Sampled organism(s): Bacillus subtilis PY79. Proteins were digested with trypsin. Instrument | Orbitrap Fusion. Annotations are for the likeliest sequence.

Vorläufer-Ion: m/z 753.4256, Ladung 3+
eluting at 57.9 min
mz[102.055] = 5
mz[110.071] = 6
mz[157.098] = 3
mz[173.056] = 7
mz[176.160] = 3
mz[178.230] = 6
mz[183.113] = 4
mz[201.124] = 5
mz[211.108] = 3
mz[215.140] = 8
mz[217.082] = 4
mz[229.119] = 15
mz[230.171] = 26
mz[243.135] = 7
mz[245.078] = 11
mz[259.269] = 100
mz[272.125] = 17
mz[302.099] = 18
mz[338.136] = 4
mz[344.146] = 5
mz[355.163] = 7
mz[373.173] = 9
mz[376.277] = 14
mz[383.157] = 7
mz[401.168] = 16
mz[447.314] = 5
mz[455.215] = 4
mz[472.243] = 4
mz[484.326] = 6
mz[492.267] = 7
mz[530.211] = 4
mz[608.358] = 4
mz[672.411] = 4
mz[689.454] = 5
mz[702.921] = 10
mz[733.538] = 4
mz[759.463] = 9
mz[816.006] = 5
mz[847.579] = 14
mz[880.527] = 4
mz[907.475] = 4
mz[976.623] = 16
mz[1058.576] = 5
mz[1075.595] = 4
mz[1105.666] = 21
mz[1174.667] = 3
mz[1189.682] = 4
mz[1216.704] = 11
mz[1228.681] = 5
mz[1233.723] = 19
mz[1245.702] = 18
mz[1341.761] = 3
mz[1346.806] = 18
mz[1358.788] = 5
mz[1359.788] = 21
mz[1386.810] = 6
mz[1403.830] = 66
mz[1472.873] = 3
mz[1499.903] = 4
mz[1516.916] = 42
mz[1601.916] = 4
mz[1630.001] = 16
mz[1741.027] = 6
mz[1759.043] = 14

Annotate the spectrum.
Imm-E 102.06 | b2 157.10 | int(GD) 173.06 | int(EV-CO) 201.12 | int(EV-H2O) 211.11 | int(EI-CO) 215.14 | int(DE-CO) 217.08 | int(EV) 229.12 | tag ion 230.17 | int(EI) 243.14 | int(DE) 245.08 | b3 272.13 | int(GDE) 302.10 | int(DEV) 344.15 | a4 373.17 | y1 376.28 | b4-H2O 383.16 | b4 401.17 | y6-H2O^2 608.36 | y2 733.54 | y3 847.58 | y4 976.62 | y5 1105.67 | y6-NH3 1216.70 | y6 1233.72 | y7 1346.81 | y8-NH3 1386.81 | y8 1403.83 | y9 1516.92 | y10 1630.00 | y11-H2O 1741.03 | y11 1759.04

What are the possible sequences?
VGDEVEIIGLQEENK[TMT6plex]K[TMT6plex]
Assignment confidence: near certain, 99%

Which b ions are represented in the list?
b2, b3 and b4.

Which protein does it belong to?
Elongation factor Tu (tuf, P33166), residues 240 to 255.

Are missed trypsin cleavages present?
The count is 1, after K15.

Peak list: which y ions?
y1, y2, y3, y4, y5, y6, y7, y8, y9, y10 and y11.